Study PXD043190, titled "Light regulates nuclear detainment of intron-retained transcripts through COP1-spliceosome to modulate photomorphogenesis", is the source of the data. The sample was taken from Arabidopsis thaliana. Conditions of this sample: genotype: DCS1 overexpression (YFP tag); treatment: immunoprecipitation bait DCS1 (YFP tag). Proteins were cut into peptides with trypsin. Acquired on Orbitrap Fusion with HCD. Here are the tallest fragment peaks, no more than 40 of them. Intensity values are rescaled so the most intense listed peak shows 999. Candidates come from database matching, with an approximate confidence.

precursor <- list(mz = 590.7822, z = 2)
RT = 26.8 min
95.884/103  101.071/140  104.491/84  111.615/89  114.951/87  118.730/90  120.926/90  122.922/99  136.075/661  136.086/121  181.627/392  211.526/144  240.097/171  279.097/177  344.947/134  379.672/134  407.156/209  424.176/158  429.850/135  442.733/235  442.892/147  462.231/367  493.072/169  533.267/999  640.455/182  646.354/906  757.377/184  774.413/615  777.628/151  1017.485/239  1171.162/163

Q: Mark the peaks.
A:
ion	m/z
y4	462.231
y5 +A	533.267
y6 +L	646.354
y7 +Q	774.413
b2 +YD	279.097
b3 +Q	407.156
y7-NH3	757.377
y8-H2O++	442.733
imm Q	101.071
imm Y	136.075

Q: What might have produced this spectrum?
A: YDQQLAETGR
Confidence in the match: 0.99

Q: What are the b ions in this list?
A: b2 and b3.